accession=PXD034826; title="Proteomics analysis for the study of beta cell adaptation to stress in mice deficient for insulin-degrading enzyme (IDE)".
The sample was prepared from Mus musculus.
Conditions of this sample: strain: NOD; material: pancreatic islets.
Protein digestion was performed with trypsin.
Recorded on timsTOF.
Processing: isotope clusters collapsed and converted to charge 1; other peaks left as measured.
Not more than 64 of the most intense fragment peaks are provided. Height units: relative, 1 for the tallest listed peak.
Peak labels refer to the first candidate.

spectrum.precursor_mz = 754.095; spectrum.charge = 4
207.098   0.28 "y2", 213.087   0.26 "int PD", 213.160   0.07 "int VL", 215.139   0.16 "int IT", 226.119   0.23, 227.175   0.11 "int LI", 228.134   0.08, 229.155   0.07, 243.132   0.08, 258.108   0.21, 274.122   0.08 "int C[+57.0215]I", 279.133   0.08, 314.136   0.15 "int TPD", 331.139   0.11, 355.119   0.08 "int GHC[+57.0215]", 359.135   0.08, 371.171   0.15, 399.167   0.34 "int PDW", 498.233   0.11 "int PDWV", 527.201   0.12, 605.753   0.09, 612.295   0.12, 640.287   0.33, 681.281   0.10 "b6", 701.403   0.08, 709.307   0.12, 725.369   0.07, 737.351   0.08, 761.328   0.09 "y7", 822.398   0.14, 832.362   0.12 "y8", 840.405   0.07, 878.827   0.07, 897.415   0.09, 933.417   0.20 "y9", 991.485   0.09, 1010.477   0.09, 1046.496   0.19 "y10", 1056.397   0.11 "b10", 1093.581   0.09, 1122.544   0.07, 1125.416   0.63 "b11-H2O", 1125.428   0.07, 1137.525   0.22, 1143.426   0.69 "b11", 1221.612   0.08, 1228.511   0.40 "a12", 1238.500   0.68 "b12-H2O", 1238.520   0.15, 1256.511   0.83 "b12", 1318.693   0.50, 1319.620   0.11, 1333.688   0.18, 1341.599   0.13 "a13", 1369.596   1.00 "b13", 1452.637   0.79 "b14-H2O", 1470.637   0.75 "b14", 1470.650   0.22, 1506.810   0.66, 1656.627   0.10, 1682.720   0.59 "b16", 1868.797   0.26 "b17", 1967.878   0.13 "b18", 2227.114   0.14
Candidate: DGSFHHTC[+57.0215]GGSLITPDWVLTAGHC[+57.0215]ISTS, probability 90%
Modifications: carbamidomethylation on C8 and carbamidomethylation on C24 | Formula: C129H193N37O43S2 | Monoisotopic mass: 3012.3494 Da | Matched intensity: 64% | Protein match: Chymotrypsin-like elastase family member 3B (Cela3b, Q9CQ52) | Protein positions: 50-77 | Measured neutral mass: 3012.351 Da